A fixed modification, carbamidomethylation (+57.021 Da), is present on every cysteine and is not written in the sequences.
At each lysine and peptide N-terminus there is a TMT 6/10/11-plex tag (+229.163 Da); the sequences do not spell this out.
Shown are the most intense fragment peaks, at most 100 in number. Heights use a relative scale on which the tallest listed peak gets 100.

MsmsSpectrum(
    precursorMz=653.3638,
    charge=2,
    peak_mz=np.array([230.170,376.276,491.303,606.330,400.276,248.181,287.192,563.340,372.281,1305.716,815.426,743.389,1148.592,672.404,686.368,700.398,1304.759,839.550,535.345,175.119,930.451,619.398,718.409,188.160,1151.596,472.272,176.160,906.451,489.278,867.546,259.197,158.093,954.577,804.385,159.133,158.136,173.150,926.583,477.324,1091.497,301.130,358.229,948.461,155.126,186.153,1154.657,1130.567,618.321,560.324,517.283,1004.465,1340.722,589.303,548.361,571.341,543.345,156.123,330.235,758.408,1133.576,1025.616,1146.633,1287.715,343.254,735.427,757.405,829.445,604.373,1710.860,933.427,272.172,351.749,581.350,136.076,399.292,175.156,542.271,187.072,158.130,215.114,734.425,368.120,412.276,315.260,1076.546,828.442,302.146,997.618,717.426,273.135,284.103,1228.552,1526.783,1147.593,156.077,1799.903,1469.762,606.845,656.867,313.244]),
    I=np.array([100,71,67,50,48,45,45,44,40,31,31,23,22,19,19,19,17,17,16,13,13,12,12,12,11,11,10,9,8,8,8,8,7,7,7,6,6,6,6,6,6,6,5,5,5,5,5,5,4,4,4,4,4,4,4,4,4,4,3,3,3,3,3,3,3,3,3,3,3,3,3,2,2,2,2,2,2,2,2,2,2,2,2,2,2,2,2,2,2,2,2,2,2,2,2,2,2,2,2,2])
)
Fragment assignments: 136.076 -> Imm-Y, 230.170 -> tag ion, 259.197 -> a1+, 273.135 -> int. YH-CO, 287.192 -> b1+, 301.130 -> int. YH, 368.120 -> int. HN[Deamidated]D, 372.281 -> a2+, 376.276 -> y1+, 400.276 -> b2+, 491.303 -> y2+, 535.345 -> a3+, 563.340 -> b3+, 589.303 -> y3-NH3+, 606.330 -> y3+, 672.404 -> a4+, 700.398 -> b4+, 743.389 -> y4+, 815.426 -> b5+, 906.451 -> y5+, 930.451 -> b6+, 1305.716 -> precursor+
Interpretation: GIYHN[Deamidated]DK
Assignment confidence: almost certain
Modified residues: deamidation on N5
Error: +0.0 ppm
Cleavages seen: 6 of 6
Observed mass: 1304.713 Da

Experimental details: Conditions of this sample: organism: Eulimnogammarus cyaneus; material: whole body; mixed conditions: heat shock (24.6 °C, 24 h), control 6 °C before and after exposition, pooled reference. Digestion enzyme: trypsin. Data were collected on Q Exactive. Charge deconvolution was applied to those fragments whose charge was readable.